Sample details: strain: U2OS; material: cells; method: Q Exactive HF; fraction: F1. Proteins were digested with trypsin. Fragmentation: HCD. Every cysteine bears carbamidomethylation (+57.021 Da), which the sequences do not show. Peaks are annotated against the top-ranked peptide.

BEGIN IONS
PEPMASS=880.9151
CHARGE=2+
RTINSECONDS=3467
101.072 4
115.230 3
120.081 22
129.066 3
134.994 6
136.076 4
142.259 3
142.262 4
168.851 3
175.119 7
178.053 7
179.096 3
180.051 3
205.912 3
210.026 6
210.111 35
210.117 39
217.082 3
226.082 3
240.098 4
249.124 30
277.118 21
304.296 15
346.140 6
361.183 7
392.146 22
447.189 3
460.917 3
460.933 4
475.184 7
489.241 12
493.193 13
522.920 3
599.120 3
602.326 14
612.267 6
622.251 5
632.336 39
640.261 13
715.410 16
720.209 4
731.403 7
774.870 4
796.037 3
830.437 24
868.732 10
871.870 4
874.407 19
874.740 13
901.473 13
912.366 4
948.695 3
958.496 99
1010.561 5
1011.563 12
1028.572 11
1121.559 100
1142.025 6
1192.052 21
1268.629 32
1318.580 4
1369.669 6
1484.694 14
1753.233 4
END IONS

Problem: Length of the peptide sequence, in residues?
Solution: Its length is 15 residues.

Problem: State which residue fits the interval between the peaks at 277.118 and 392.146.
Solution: The residue matching the gap of 115.028 is aspartate (D), residue mass 115.027.

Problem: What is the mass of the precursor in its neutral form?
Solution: 1759.816 Da [(m/z − 1.00728) × 2].

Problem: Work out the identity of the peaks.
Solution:
- immonium Q, 101.072
- immonium F, 120.081
- int. GA, 129.066
- immonium Y, 136.076
- y1, 175.119
- int. DT, 217.082
- a2, 249.124
- b2, 277.118
- y3, 361.183
- b3, 392.146
- b4-H2O, 475.184
- y4, 489.241
- b4, 493.193
- y5, 602.326
- a5, 612.267
- b5-H2O, 622.251
- b5, 640.261
- y6, 715.410
- y7, 830.437
- y8, 901.473
- y9, 958.496
- y10, 1121.559
- y11, 1268.629
- y12, 1369.669
- y13, 1484.694

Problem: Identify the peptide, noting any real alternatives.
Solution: FEDTFYGADIIQGER (secure)

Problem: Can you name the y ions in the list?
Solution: y1, y3, y4, y5, y6, y7, y8, y9, y10, y11, y12 and y13.

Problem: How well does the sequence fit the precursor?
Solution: The calculated m/z comes out at 880.9099, for an error of +5.9 ppm.

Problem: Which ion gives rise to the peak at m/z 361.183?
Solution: For m/z 361.183, the assignment is y3: the last 3 residues (GER), charge 1+.

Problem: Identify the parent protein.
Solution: Lysine-specific demethylase 4C (KDM4C, Q9H3R0), residues 1006 to 1020.